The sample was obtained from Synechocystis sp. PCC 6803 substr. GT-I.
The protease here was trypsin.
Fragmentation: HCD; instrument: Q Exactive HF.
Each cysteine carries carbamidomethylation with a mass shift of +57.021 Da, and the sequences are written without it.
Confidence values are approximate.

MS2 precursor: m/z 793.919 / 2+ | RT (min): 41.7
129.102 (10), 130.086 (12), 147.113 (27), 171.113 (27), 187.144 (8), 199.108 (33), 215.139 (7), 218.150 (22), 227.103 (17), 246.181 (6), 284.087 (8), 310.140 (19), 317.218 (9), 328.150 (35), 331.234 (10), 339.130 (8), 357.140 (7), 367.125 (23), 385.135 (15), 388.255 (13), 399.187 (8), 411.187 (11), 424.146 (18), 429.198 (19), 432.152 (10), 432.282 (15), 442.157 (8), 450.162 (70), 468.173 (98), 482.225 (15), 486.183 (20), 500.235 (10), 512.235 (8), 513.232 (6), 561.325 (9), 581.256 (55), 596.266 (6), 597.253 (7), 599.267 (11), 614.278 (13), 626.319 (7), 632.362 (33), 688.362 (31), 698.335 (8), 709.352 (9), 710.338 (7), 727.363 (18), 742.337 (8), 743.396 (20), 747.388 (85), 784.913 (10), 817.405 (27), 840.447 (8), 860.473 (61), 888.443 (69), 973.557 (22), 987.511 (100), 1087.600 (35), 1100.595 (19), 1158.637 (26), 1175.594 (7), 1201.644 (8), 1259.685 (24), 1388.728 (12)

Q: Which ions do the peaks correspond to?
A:
y1 147.113
y2 218.150
y3 331.234
y4 432.282
y5 561.325
y6 632.362
y7 747.388
y8 860.473
y9 973.557
y10 1087.600
y11 1158.637
y12 1259.685
y13 1388.728
y14^2 743.396
b2 199.108
b3 328.150
b4 429.198
b5 500.235
b6 614.278
b7 727.363
b8 840.447
y1-18 129.102
y1-17 130.086
b3-18 310.140
b4-18 411.187
b5-18 482.225
b6-18 596.266
b6-17 597.253
b7-18 709.352
b7-17 710.338
a2 171.113
parent-18^2 784.913
internal-TL-28 187.144
internal-TL 215.139
internal-PE 227.103
internal-PETA 399.187
internal-PETAN 513.232
internal-PETANL 626.319

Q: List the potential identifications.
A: TPETANLIN(deam)AETLAK - firm

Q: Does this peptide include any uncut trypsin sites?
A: No site was missed.

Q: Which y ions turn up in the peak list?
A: y1, y2, y3, y4, y5, y6, y7, y8, y9, y10, y11, y12, y13 and y14.